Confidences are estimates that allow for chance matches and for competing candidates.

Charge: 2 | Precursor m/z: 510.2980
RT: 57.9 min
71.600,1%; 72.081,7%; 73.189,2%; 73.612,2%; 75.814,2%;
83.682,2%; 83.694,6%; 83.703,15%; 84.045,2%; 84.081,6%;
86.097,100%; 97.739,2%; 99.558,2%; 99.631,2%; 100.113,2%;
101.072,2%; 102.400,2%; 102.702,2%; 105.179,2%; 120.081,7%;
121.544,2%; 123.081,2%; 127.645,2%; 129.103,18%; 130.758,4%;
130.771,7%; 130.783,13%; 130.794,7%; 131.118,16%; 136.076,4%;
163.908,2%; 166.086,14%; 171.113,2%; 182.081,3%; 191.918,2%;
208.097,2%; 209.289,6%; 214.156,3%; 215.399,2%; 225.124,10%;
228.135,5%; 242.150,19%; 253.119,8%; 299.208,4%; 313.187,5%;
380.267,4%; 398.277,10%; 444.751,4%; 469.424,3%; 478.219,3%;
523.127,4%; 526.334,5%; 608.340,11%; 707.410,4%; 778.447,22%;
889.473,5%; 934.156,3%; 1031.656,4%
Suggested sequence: IQAVKVQSF
Probability correct: 99%
Modified residues: none
Elemental formula: C47H78N12O13
Monoisotopic mass: 1018.5811 Da
Mass error: +0.3 ppm
Matched intensity: 61%
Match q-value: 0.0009
Protein match: Vacuolar protein sorting-associated protein 35 (VPS35, Q96QK1)
Location: 20-28
Protein's organism: Homo sapiens
Observed mass: 1018.581 Da
Order not shown by the fragments: I1-Q2, K5-Q7
Labelled peaks: V immonium = 72.081; Q-NH3 immonium = 84.045; K-NH3 immonium = 84.081; L/I immonium = 86.097; Q immonium = 101.072; F immonium = 120.081; y1 = 166.086; internal AV = 171.113; a2 = 214.156; b2-NH3 = 225.124; internal VQ = 228.135; b2 = 242.150; y2 = 253.119; internal AVK = 299.208; b3 = 313.187; internal AVKV = 398.277; y8-H2O^2+ = 444.751; y5 = 608.340; y6 = 707.410; y7 = 778.447; y8-NH3 = 889.473

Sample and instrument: Sample source (organism): Homo sapiens. Recorded for this sample: material: leukemic blasts; clinical group: acute myeloid leukemia; extract: MHC class I peptides. Protease: none. Which instrument? Q Exactive HF.